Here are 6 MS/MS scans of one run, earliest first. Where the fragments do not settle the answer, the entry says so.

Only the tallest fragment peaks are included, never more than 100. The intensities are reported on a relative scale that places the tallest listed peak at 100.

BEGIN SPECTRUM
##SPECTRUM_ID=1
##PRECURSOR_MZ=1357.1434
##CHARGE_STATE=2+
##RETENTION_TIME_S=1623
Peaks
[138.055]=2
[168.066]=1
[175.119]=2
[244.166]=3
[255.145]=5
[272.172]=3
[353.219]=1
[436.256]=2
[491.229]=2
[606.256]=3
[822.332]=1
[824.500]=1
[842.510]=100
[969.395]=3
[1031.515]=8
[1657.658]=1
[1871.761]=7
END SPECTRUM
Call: RPLPHLGASMQAC(cam)GEAVYC(cam)DDIPR (prob. 60%) or something else (prob. 40%)
Measured neutral mass: 2712.272 Da
Fragment assignments: y1 at 175.119; y2-NH3 at 255.145; y2 at 272.172; b8-H2O at 824.500; b8 at 842.510; y16 at 1871.761

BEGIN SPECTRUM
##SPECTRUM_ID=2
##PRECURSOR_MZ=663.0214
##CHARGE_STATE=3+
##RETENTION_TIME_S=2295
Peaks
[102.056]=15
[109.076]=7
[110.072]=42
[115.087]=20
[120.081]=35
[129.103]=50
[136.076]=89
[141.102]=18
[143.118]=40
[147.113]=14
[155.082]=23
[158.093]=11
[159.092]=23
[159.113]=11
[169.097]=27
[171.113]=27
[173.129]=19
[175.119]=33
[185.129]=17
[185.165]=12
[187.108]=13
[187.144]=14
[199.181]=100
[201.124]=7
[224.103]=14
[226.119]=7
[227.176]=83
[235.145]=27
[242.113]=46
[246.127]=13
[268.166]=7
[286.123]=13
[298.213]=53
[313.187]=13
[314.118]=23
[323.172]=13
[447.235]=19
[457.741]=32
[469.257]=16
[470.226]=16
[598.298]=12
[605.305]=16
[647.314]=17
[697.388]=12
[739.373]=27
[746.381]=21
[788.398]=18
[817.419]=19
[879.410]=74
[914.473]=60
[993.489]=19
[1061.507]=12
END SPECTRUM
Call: LLAAPGSVELRGSHEFFR via the M+1 peak (prob. 65%) or something else (prob. 35%)
Measured neutral mass: 1986.042 Da (M+1 peak)
Fragment assignments: imm(E) at 102.056; imm(H) at 110.072; imm(F) at 120.081; y1-NH3 at 158.093; y1 at 175.119; a2 at 199.181; int. PGS-H2O at 224.103; int. APG at 226.119; b2 at 227.176; int. PGS at 242.113; b3 at 298.213; y3 at 469.257; int. PGSVE at 470.226; y4 at 598.298; y7 at 879.410

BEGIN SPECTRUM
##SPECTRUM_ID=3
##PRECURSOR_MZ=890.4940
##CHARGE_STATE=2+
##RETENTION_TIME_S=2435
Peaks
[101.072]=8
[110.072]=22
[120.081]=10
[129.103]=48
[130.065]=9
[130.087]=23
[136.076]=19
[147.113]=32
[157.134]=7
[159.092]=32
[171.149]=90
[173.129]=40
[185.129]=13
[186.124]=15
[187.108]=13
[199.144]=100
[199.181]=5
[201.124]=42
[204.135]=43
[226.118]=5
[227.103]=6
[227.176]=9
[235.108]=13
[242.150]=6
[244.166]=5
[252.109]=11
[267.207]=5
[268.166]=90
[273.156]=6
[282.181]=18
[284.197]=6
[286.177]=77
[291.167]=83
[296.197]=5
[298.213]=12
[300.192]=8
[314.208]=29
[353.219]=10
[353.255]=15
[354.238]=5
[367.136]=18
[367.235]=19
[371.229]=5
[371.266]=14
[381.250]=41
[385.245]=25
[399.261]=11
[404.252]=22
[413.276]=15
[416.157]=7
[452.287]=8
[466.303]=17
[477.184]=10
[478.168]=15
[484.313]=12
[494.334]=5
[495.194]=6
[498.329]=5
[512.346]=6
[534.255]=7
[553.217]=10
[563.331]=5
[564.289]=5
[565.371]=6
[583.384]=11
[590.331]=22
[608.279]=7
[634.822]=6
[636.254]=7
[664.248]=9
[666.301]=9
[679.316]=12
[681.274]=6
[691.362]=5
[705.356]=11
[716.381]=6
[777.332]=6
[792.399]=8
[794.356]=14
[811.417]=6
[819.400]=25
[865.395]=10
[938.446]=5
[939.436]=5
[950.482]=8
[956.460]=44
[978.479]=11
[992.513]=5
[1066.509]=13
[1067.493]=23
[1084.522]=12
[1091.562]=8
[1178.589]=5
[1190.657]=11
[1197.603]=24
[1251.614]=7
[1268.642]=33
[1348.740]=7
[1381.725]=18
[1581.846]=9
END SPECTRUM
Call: VVSILAIQHNDWLSGK (prob. 75%) or something else (prob. 25%)
Measured neutral mass: 1778.973 Da
Fragment assignments: imm(Q) at 101.072; imm(H) at 110.072; y1-H2O at 129.103; y1-NH3 at 130.087; y1 at 147.113; int. LA-CO at 157.134; imm(W) at 159.092; a2 at 171.149; int. SI-CO at 173.129; int. LA at 185.129; y2-H2O at 186.124; y2-NH3 at 187.108; b2 at 199.144; int. IL-CO at 199.181; int. SI at 201.124; y2 at 204.135; int. IL at 227.176; int. IQ at 242.150; int. HN at 252.109; b3-H2O at 268.166; y3-H2O at 273.156; int. VSI-H2O at 282.181; b3 at 286.177; y3 at 291.167; int. SIL-H2O at 296.197; int. ILA at 298.213; int. VSI at 300.192; int. SIL at 314.208; int. HND at 367.136; a4 at 371.266; b4-H2O at 381.250; int. SILA at 385.245; b4 at 399.261; y4 at 404.252; int. VSIL at 413.276; int. NDW at 416.157; b5-H2O at 494.334; int. QHND at 495.194; b5 at 512.346; y9-NH3(2+) at 534.255; int. HNDW at 553.217; b6-H2O at 565.371; b6 at 583.384; y5 at 590.331; y11(2+) at 634.822; y12(2+) at 691.362; y6 at 705.356; y7 at 819.400; y8-H2O at 938.446; y8-NH3 at 939.436; y8 at 956.460; y9-H2O at 1066.509; y9-NH3 at 1067.493; y9 at 1084.522; b11 at 1190.657; y10 at 1197.603; y11-NH3 at 1251.614; y11 at 1268.642; y12 at 1381.725; y14 at 1581.846

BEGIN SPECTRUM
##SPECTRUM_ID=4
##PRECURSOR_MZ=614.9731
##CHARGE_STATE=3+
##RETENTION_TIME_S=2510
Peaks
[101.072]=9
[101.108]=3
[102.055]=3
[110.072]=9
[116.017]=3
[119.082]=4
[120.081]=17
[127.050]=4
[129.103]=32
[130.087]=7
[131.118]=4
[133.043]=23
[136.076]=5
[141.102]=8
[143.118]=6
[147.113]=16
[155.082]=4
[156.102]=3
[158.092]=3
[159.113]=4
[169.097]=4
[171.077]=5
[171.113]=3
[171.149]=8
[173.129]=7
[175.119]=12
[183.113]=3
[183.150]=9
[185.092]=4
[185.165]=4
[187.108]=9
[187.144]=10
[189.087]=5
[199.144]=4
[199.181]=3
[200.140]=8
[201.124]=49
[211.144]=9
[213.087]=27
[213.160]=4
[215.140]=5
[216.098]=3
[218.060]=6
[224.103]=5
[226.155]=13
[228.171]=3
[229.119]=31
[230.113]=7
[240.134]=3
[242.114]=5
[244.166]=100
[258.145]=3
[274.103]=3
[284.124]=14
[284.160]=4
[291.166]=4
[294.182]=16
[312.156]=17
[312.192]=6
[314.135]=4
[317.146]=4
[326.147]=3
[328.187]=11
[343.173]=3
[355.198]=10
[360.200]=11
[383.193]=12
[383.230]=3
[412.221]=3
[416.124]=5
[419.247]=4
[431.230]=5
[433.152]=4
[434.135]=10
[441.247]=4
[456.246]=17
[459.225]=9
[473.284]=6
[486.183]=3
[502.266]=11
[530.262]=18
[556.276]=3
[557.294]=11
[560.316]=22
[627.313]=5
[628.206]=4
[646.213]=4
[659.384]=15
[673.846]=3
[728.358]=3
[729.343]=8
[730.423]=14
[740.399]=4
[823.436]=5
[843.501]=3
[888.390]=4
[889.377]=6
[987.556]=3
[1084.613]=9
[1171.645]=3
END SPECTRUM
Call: APDVFPLTIC(cam)GN(deam)TPDPK (prob. 95%)
Elemental formula: C82H127N19O27S
Error: +5.7 ppm
Measured neutral mass: 1841.897 Da
Fragment assignments: imm(K) at 101.108; imm(F) at 120.081; y1-H2O at 129.103; y1-NH3 at 130.087; imm(C(cam)) at 133.043; a2 at 141.102; y1 at 147.113; b2 at 169.097; y2-H2O at 226.155; y2 at 244.166; int. GN(deam)T at 274.103; b3 at 284.124; int. PLT-H2O at 294.182; int. PDV at 312.156; int. PLT at 312.192; int. N(deam)TP at 314.135; a4 at 355.198; b4 at 383.193; int. C(cam)GN(deam)T at 434.135; y4 at 456.246; int. PDVF at 459.225; a5 at 502.266; b5 at 530.262; int. PDVFP at 556.276; y5 at 557.294; b6 at 627.313; y7 at 729.343; b7 at 740.399; b8-H2O at 823.436; y8 at 889.377

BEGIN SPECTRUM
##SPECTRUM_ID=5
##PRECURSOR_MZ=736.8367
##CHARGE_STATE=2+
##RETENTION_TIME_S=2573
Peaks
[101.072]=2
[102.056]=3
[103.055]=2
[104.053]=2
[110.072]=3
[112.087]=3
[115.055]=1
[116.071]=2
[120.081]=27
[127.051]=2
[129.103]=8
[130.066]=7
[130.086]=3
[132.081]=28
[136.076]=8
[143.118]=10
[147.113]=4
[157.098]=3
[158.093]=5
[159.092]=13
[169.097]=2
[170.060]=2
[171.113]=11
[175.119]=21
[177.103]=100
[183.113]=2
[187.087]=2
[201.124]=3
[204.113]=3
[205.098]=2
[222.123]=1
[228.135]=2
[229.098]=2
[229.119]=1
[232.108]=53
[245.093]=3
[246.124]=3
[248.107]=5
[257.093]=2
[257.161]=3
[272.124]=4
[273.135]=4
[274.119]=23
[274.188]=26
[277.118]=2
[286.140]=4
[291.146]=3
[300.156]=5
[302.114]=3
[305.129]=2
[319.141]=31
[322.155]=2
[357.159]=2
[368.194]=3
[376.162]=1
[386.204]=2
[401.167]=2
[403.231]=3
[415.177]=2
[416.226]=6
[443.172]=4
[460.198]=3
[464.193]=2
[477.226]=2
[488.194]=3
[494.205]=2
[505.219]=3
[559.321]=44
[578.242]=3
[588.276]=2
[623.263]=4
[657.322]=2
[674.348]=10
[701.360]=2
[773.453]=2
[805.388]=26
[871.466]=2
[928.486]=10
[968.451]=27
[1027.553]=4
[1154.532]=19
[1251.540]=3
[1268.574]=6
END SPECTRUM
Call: (cam)-FNWYMDGVEVR (prob. 85%) or something else (prob. 15%)
Elemental formula: C67H93N17O19S
Error: +2.3 ppm
Measured neutral mass: 1471.659 Da
Fragment assignments: imm(E) at 102.056; imm(M) at 104.053; imm(R-NH3) at 112.087; imm(F) at 120.081; int. GV-CO at 129.103; imm(Y) at 136.076; int. GV at 157.098; y1-NH3 at 158.093; imm(W) at 159.092; y1 at 175.119; a1 at 177.103; int. VE-CO at 201.124; b1 at 205.098; int. VE at 229.119; y2-NH3 at 257.161; int. DGV at 272.124; y2 at 274.188; int. GVE at 286.140; a2 at 291.146; b2-NH3 at 302.114; b2 at 319.141; y3-NH3 at 386.204; int. DGVE at 401.167; y3 at 403.231; int. NWY at 464.193; a3 at 477.226; b3-NH3 at 488.194; b3 at 505.219; y5 at 559.321; y6-NH3 at 657.322; y6 at 674.348; y7 at 805.388; y8 at 968.451; y9 at 1154.532; y10-NH3 at 1251.540; y10 at 1268.574

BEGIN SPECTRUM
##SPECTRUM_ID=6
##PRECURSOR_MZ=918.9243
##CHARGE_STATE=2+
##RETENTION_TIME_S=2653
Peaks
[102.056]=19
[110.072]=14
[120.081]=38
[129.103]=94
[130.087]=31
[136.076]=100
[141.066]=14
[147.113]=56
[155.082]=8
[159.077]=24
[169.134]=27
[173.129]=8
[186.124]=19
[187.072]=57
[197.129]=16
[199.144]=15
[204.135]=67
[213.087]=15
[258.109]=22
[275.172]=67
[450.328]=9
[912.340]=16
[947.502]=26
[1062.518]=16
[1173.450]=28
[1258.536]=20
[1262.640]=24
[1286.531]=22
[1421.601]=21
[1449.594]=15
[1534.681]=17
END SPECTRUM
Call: GEADAMSLDGGFIYIAGK, carrying a sodium ion in place of a proton (+21.982 Da) at an undetermined site (prob. 90%)
Measured neutral mass: 1835.834 Da
Fragment assignments: imm(E) at 102.056; imm(F) at 120.081; y1-H2O at 129.103; y1-NH3 at 130.087; imm(Y) at 136.076; y1 at 147.113; a2 at 159.077; y2-H2O at 186.124; b2 at 187.072; y2 at 204.135; b3 at 258.109; y3 at 275.172; b9 at 912.340; y10 at 1062.518; b12 at 1173.450; a13 at 1258.536; y12 at 1262.640; b13 at 1286.531; a14 at 1421.601; b14 at 1449.594

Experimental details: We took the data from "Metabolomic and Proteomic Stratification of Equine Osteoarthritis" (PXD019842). Source organism: Equus caballus. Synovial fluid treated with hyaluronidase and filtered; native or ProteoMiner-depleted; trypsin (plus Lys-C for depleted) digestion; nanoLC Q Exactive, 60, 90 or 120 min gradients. Sample details: material: synovial fluid; extract: native (no depletion). Enzyme used for proteolysis: trypsin. Instrument of acquisition: Q Exactive.